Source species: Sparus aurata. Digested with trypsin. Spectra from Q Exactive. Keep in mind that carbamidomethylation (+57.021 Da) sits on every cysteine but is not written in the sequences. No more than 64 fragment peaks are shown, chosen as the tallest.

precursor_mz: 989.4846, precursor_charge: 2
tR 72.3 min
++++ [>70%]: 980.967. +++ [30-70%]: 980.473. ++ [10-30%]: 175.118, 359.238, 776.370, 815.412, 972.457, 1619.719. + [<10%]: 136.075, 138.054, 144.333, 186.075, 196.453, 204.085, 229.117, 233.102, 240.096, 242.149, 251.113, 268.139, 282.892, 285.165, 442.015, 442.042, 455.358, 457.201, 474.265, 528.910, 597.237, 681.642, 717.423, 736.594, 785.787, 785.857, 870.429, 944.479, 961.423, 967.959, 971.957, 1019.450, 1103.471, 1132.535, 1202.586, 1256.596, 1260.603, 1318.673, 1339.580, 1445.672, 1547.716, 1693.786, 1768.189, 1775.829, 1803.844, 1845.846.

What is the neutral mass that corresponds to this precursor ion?
From (m/z − 1.00728) × 2 we get 1976.955 Da.

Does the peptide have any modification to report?
Negative.

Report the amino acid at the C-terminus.
R (arginine).

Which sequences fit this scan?
  QRFTGQQINEAACDLAR	99%

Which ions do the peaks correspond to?
175.118 -> y1 | 229.117 -> int. DL | 242.149 -> int. QI | 268.139 -> b2-NH3 | 285.165 -> b2 | 359.238 -> y3 | 474.265 -> y4 | 776.370 -> y7 | 980.473 -> precursor-H2O++ | 980.967 -> precursor-NH3++ | 1019.450 -> y9 | 1132.535 -> y10 | 1202.586 -> b10 | 1256.596 -> b11-NH3 | 1260.603 -> y11 | 1445.672 -> y13 | 1619.719 -> b14 | 1693.786 -> y15 | 1775.829 -> a16 | 1803.844 -> b16

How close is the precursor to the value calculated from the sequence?
The mass error is +3.0 ppm, as the calculated m/z is 989.4816.

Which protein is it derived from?
Betaine-homocysteine methyltransferase (LOC115592654, A0A671VFF0), residues 127 to 143; it is shared, with other genes numbering 1.

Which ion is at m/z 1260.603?
m/z 1260.603 is identified as y11, representing the last 11 residues (QINEAACDLAR), charge 1+.

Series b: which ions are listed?
b2, b10, b14 and b16.